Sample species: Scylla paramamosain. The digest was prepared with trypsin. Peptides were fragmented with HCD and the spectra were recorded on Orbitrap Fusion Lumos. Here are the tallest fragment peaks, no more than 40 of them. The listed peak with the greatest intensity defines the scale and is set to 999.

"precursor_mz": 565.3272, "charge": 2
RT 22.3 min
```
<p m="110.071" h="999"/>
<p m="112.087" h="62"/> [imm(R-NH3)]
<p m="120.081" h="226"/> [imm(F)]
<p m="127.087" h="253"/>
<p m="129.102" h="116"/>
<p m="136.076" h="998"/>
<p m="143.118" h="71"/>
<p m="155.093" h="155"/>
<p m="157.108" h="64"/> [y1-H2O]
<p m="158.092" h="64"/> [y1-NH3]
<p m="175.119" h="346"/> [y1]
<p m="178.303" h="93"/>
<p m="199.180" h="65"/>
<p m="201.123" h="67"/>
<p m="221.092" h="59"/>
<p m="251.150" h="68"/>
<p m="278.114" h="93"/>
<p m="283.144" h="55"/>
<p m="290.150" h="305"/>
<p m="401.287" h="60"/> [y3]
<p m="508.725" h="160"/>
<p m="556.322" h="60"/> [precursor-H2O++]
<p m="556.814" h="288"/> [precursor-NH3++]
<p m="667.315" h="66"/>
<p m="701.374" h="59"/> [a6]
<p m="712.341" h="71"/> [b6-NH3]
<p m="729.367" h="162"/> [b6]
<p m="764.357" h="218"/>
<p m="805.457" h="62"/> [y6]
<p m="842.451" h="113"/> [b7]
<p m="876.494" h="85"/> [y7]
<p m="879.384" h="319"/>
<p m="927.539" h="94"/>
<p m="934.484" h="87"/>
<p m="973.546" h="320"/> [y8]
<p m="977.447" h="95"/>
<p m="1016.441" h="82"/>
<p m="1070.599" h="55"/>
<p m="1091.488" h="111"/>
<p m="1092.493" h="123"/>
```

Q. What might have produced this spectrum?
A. RPAFQELIR (99%)

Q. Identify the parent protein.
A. Tyrosinase copper-binding domain-containing protein (O3P69_004988, A0AAW0UDF1), residues 543 to 551; the same sequence is also encoded elsewhere (other genes: 1).